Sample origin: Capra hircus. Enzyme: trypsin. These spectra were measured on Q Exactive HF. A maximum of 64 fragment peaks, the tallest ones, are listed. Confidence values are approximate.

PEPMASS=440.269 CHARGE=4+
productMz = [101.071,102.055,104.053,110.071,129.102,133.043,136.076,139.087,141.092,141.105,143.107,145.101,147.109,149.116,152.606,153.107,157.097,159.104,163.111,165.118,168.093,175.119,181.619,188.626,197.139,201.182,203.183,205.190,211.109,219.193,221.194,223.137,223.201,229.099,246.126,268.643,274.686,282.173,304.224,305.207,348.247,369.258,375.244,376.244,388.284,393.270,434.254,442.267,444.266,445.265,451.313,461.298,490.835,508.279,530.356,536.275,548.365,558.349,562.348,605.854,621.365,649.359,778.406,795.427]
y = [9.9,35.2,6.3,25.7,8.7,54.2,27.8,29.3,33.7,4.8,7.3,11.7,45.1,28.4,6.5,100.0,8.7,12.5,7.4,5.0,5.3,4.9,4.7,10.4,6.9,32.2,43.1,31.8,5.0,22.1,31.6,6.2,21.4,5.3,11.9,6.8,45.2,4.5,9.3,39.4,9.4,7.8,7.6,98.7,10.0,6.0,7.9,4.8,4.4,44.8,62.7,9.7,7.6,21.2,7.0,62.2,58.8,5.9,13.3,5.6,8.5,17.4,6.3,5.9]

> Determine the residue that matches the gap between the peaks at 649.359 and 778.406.
Observed difference: 129.047. Matching residue: glutamate (E). Residue mass: 129.043.

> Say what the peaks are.
102.055 [E immonium], 133.043 [C(cam) immonium], 274.686 [y2++], 305.207 [intact tag], 348.247 [a1], 376.244 [b1], 451.313 [y1], 490.835 [y3++], 508.279 [a2], 530.356 [y2-H2O], 536.275 [b2], 548.365 [y2], 605.854 [b5++], 621.365 [a3], 649.359 [b3], 778.406 [b4]

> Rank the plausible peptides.
1. (itraq8)-AC(cam)LEK(itraq8)PK(itraq8)	secure, 99%